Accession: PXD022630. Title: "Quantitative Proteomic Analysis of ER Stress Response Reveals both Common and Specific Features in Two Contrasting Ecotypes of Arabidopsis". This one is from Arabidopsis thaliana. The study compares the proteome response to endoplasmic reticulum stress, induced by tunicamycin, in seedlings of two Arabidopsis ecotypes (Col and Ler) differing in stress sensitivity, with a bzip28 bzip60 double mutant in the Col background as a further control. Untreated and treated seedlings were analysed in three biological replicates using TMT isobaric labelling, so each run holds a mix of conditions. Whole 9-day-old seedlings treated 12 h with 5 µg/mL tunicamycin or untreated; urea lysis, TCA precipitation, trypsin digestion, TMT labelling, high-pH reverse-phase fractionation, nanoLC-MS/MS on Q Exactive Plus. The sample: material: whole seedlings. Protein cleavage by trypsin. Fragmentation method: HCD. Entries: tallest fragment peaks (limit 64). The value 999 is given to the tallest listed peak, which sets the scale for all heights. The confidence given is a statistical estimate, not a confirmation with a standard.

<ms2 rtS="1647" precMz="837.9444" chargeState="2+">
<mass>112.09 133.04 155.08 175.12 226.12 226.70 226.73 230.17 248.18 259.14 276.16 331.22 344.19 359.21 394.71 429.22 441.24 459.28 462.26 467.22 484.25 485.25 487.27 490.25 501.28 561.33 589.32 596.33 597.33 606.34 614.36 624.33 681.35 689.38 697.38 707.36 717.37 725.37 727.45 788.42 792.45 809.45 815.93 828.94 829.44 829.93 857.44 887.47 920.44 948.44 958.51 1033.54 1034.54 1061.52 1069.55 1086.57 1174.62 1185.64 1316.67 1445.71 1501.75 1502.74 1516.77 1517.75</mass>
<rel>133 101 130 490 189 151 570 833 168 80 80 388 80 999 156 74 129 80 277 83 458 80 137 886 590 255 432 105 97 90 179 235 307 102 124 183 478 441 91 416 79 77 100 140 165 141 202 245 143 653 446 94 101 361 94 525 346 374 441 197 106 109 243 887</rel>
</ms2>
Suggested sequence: (tmt)-EMVQAC(cam)LLPGATR
Probability correct: 99%
Modifications: a TMT 6/10/11-plex tag on the N-terminus and carbamidomethylation on C6
Chemical formula: C68[13C]4H124N19[15N]O21S2
Monoisotopic mass: 1673.8796 Da
Error: -3.2 ppm
Matched intensity: 70%
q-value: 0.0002
Protein: Small ribosomal subunit protein uS14c (rps14, P56804)
Taxon: Arabidopsis thaliana
Precursor neutral mass: 1673.874 Da
Order taken from the database: P9-A11
Assignments: imm R-NH3 = 112.09, imm C(cam) = 133.04, internal-PG = 155.08, y1 = 175.12, internal-PGA = 226.12, cleaved tag = 230.17, y2-NH3 = 259.14, y2 = 276.16, a1 = 331.22, b1 = 359.21, a2 = 462.26, y5-NH3 = 484.25, y5-NH3 isotope = 485.25, b2 = 490.25, y5 = 501.28, a3 = 561.33, b3 = 589.32, y6-NH3 = 597.33, y6 = 614.36, a4 = 689.38, b4 = 717.37, y7 = 727.45, b5 = 788.42, parent-H2O++ = 828.94, parent-NH3++ = 829.44, parent-NH3++ isotope = 829.93, y8 = 887.47, a6 = 920.44, b6 = 948.44, y9 = 958.51, a7 = 1033.54, a7 isotope = 1034.54, b7 = 1061.52, y10-NH3 = 1069.55, y10 = 1086.57, b8 = 1174.62, y11 = 1185.64, y12 = 1316.67